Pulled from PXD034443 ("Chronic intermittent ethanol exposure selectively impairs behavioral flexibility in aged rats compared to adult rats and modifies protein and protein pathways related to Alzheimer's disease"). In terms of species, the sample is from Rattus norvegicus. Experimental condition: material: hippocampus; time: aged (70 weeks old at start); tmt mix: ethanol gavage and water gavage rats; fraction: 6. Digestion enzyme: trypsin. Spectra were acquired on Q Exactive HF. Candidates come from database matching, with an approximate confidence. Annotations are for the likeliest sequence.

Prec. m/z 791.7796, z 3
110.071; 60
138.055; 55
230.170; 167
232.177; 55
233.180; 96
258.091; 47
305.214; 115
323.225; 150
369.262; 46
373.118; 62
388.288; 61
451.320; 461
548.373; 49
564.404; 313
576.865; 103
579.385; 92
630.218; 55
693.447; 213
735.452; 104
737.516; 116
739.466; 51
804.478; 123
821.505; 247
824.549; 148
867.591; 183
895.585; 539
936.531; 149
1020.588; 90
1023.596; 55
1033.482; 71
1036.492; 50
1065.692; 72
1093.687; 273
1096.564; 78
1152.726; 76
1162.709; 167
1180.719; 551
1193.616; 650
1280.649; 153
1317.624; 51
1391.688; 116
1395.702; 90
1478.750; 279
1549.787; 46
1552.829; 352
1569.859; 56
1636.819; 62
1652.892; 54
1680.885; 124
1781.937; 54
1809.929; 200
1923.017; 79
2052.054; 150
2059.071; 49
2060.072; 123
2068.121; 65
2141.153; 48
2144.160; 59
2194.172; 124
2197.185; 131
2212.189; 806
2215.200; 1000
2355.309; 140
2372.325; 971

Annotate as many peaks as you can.
451.32,y1 +K(tmtpro)
564.40,y2 +L
693.45,y3 +E
821.51,y4 +Q
936.53,y5 +D
1096.56,y6 +C(cam)
1193.62,y7 +P
1280.65,y8 +S
1478.75,y10 +PT
1549.79,y11 +A
1636.82,y12 +S
737.52,b1 +(tmtpro)-K(tmtpro)
369.26,b1(2+)
824.55,b2 +S
895.59,b3 +A
1093.69,b5 +PT
1180.72,b6 +S
1552.83,b9 +PC(cam)D
1680.89,b10 +Q
1809.93,b11 +E
1923.02,b12 +L
804.48,y4-17
1162.71,b6-18
867.59,a3
1065.69,a5
1152.73,a6
1652.89,a10
1781.94,a11
258.09,int(PC(cam))
373.12,int(PC(cam)D)
630.22,int(PC(cam)DQE)
305.21,intact tag

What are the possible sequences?
(tmtpro)-K(tmtpro)SAPTSPC(cam)DQELK(tmtpro) 0.99